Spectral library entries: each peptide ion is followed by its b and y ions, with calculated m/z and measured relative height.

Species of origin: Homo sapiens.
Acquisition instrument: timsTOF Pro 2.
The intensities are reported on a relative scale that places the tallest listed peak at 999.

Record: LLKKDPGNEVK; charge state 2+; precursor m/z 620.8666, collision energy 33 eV
(489.267 853) [y(4)]
(598.392 479) [b(5)]
(643.341 999) [y(6)]
(758.368 229) [y(7)]
(886.463 603) [y(8)]
(1014.558 520) [y(9)]

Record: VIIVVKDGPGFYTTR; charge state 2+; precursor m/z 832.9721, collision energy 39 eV
(213.160 568) [b(2)]
(326.244 999) [b(3)]
(377.214 238) [y(3)]
(425.312 403) [b(4)]
(524.381 321) [b(5)]
(540.278 302) [y(4)]
(652.476 247) [b(6)]
(767.503 660) [b(7)]
(824.524 229) [b(8)]
(841.420 541) [y(7)]
(898.442 385) [y(8)]
(1013.469 632) [y(9)]
(1141.564 247) [y(10)]
(1240.632 431) [y(11)]
(1339.700 275) [y(12)]
(1389.778 92) [b(13)]
(1452.785 431) [y(13)]

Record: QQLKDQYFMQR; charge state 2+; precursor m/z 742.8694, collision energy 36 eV
(434.218 649) [y(3)]
(581.286 999) [y(4)]
(744.350 597) [y(5)]
(872.408 623) [y(6)]
(987.435 143) [y(7)]
(1115.530 130) [y(8)]
(1228.614 272) [y(9)]

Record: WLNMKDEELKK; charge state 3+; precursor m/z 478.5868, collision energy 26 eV
(275.208 341) [y(2)]
(300.171 294) [b(2)]
(323.692 945) [y(5)(2+)]
(381.206 294) [y(6)(2+)]
(388.292 689) [y(3)]
(414.214 77) [b(3)]
(445.253 294) [y(7)(2+)]
(510.773 395) [y(8)(2+)]
(517.334 77) [y(4)]
(545.254 325) [b(4)]
(567.795 999) [y(9)(2+)]
(624.337 635) [y(10)(2+)]
(644.324 85) [b(10)(2+)]
(646.377 658) [y(5)]
(673.349 426) [b(5)]
(761.404 728) [y(6)]
(788.376 116) [b(6)]
(889.499 163) [y(7)]
(1020.539 93) [y(8)]
(1134.582 186) [y(9)]

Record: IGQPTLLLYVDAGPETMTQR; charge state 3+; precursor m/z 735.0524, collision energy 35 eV
(299.171 736) [b(3)]
(303.178 855) [y(2)]
(404.225 618) [y(3)]
(431.708 841) [y(7)(2+)]
(497.272 289) [b(5)]
(535.266 999) [y(4)]
(610.356 131) [b(6)]
(636.313 631) [y(5)]
(684.317 855) [y(12)(2+)]
(723.440 131) [b(7)]
(740.859 302) [y(13)(2+)]
(765.356 552) [y(6)]
(836.524 184) [b(8)]
(862.409 644) [y(7)]
(919.430 342) [y(8)]
(990.467 657) [y(9)]
(999.587 618) [b(9)]
(1098.656 131) [b(10)]
(1105.494 408) [y(10)]
(1204.563 145) [y(11)]
(1213.683 145) [b(11)]
(1284.720 855) [b(12)]
(1367.626 158) [y(12)]

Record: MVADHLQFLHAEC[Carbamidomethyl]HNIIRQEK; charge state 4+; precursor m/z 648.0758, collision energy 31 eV
(450.767 987) [y(7)(2+)]
(519.296 566) [y(8)(2+)]
(560.315 289) [y(4)]
(667.323 505) [b(6)]
(673.399 156) [y(5)]
(699.351 999) [y(11)(2+)]
(767.881 470) [y(12)(2+)]
(786.483 120) [y(6)]
(900.526 397) [y(7)]
(1534.754 470) [y(12)]

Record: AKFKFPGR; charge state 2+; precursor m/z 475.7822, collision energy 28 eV
(329.193 211) [y(3)]
(347.208 291) [b(3)]
(475.303 103) [b(4)]
(476.262 717) [y(4)]
(604.357 403) [y(5)]
(622.371 45) [b(5)]
(751.425 999) [y(6)]
(879.520 94) [y(7)]

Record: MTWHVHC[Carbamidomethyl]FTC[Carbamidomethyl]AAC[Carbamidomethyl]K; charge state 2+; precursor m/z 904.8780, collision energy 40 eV
(307.143 423) [y(2)]
(378.181 333) [y(3)]
(449.218 692) [y(4)]
(556.234 589) [b(4)]
(609.248 589) [y(5)]
(655.302 999) [b(5)]
(792.361 704) [b(6)]
(857.364 128) [y(7)]
(1017.395 320) [y(8)]
(1099.460 141) [b(8)]
(1154.454 640) [y(9)]
(1200.508 410) [b(9)]
(1253.522 128) [y(10)]
(1502.613 256) [b(12)]
(1576.661 141) [y(12)]

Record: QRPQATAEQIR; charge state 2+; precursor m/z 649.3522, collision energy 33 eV
(510.278 477) [b(4)]
(581.315 772) [b(5)]
(717.389 227) [y(6)]
(788.426 545) [y(7)]
(882.443 590) [b(8)]
(1013.537 863) [y(9)]
(1123.585 999) [b(10)]

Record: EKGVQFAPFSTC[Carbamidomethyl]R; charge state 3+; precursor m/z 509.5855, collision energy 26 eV
(384.179 567) [y(6)(2+)]
(493.232 611) [y(8)(2+)]
(523.229 492) [y(4)]
(670.298 164) [y(5)]
(689.362 328) [b(6)]
(760.399 716) [b(7)]
(767.350 999) [y(6)]

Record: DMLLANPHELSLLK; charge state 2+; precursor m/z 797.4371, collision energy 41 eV
(247.075 281) [b(2)]
(260.197 236) [y(2)]
(360.159 999) [b(3)]
(373.281 863) [y(3)]
(460.313 563) [y(4)]
(473.243 608) [b(4)]
(544.280 500) [b(5)]
(573.397 100) [y(5)]
(702.440 363) [y(6)]
(839.499 263) [y(7)]
(892.435 400) [b(8)]
(936.551 472) [y(8)]
(1050.594 554) [y(9)]
(1121.631 427) [y(10)]
(1134.561 518) [b(10)]
(1221.593 336) [b(11)]
(1234.715 481) [y(11)]
(1334.677 91) [b(12)]
(1347.799 645) [y(12)]

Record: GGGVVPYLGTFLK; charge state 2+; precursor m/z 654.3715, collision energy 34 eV
(271.140 246) [b(4)]
(370.208 303) [b(5)]
(407.265 450) [y(3)]
(508.313 197) [y(4)]
(565.334 172) [y(5)]
(678.419 303) [y(6)]
(938.535 999) [y(8)]
(1037.603 82) [y(9)]
(1193.693 221) [y(11)]

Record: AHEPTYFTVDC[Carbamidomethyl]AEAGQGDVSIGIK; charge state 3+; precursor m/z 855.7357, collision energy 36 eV
(260.197 204) [y(2)]
(317.218 335) [y(3)]
(338.146 591) [b(3)]
(430.302 182) [y(4)]
(458.759 839) [y(9)(2+)]
(474.217 496) [b(8)(2+)]
(487.269 277) [y(10)(2+)]
(517.334 481) [y(5)]
(523.751 190) [b(9)(2+)]
(536.246 539) [b(5)]
(581.264 175) [b(10)(2+)]
(616.403 73) [y(6)]
(661.280 999) [b(11)(2+)]
(696.798 73) [b(12)(2+)]
(699.310 80) [b(6)]
(702.843 73) [y(14)(2+)]
(731.430 613) [y(7)]
(760.357 190) [y(15)(2+)]
(761.319 372) [b(13)(2+)]
(788.451 387) [y(8)]
(796.838 350) [b(14)(2+)]
(846.378 620) [b(7)]
(860.415 102) [y(17)(2+)]
(916.510 95) [y(9)]
(933.949 387) [y(18)(2+)]
(947.426 255) [b(8)]
(973.531 503) [y(10)]
(1044.568 423) [y(11)]
(1046.494 233) [b(9)]
(1114.531 146) [y(21)(2+)]
(1161.521 153) [b(10)]
(1173.611 379) [y(12)]
(1244.648 394) [y(13)]
(1321.552 160) [b(11)]
(1392.589 160) [b(12)]
(1404.679 73) [y(14)]
(1519.706 73) [y(15)]
(1521.631 357) [b(13)]
(1592.669 314) [b(14)]